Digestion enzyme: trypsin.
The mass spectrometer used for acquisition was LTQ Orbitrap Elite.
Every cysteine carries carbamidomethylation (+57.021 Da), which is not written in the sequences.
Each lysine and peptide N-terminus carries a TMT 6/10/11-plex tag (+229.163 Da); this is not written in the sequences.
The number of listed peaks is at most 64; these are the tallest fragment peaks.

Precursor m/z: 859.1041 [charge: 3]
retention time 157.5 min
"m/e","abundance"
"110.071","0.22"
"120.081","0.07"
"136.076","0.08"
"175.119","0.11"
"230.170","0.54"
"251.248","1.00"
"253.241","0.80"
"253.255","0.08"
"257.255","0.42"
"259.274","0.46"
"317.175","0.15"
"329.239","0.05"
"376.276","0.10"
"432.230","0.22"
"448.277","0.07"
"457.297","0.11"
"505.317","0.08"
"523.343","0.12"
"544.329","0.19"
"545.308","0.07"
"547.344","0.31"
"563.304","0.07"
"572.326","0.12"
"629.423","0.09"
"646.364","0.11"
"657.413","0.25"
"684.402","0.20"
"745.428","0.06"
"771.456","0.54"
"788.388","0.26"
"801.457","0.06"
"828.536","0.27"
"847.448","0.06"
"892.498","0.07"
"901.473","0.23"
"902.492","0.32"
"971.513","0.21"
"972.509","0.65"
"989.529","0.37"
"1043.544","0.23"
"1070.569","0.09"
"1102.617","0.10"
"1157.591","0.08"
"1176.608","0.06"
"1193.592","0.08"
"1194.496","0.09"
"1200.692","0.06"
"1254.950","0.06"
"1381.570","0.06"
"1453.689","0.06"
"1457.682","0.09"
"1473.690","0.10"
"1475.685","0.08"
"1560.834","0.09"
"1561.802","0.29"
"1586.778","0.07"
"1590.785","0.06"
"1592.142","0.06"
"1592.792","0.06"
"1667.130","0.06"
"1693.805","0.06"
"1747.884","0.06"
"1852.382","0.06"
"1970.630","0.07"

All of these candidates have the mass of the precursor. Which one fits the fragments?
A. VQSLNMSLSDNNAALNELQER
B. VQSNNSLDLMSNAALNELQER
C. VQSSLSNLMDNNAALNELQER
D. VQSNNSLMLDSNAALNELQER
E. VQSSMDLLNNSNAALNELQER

Answer: A
Tally of matched b and y ions: 17 for A, 10 for B, 10 for C, 10 for D and 10 for E.

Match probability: 0.99
Matched peaks: y1 175.119, intact tag 230.170, b1 329.239, b2 457.297, b3 544.329, y4 545.308, a4 629.423, b4 657.413, b5 771.456, y6 788.388, y7 901.473, b6 902.492, b7-18 971.513, y8 972.509, b7 989.529, y9 1043.544, b8 1102.617, y10 1157.591, y13 1473.690, y14 1586.778